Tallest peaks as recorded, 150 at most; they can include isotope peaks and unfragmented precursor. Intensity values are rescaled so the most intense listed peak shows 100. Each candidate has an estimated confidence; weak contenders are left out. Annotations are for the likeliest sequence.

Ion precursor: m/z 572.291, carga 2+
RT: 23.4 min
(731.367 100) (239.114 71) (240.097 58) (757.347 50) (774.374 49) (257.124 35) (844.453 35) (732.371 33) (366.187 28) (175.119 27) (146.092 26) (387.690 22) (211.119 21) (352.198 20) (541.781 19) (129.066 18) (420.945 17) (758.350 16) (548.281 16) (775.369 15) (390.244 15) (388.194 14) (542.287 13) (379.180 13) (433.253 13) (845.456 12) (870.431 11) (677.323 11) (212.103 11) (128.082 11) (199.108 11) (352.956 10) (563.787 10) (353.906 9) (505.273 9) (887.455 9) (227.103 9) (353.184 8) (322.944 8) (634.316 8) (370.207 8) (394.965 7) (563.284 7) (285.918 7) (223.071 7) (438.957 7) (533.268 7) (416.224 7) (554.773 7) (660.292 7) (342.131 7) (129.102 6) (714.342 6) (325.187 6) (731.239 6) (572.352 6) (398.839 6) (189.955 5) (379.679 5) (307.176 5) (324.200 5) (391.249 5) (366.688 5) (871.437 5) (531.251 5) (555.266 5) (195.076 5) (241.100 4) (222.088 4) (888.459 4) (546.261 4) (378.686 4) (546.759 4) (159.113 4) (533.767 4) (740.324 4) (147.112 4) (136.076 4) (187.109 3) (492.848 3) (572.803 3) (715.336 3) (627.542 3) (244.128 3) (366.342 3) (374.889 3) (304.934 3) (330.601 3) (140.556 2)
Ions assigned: {"175.119": "y1", "433.253": "y3", "548.281": "y4", "677.323": "y5", "774.374": "y6", "387.690": "y6++", "887.455": "y7", "257.124": "b2", "370.207": "b3", "416.224": "y3-NH3", "531.251": "y4-NH3", "660.292": "y5-NH3", "757.347": "y6-NH3", "378.686": "y6-H2O++", "379.180": "y6-NH3++", "870.431": "y7-NH3", "239.114": "b2-H2O", "240.097": "b2-NH3", "352.198": "b3-H2O", "353.184": "b3-NH3", "563.284": "precursor-H2O++", "199.108": "int(PE-CO)", "227.103": "int(PE)", "342.131": "int(PED)", "241.100": "b2-NH3 isotope", "379.679": "y6-NH3++ isotope", "388.194": "y6++ isotope", "563.787": "precursor-H2O++ isotope", "758.350": "y6-NH3 isotope", "871.437": "y7-NH3 isotope", "888.459": "y7 isotope"}
Candidate: QQLPEDSK(carb)R
Conf.: strong
Lower-ranked matches: none
Mods: carbamylation on K8
Elemental formula: C46H78N16O18
Theoretical neutral mass: 1142.5680 Da
Matched intensity: 47%
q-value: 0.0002
Protein: Outer dynein arm heavy chain beta (PTSG_09910, F2UNH5)
Position in protein: 1651-1659
Species: Salpingoeca rosetta
Precursor neutral mass: 1142.567 Da

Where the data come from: Digestion of the proteins employed trypsin.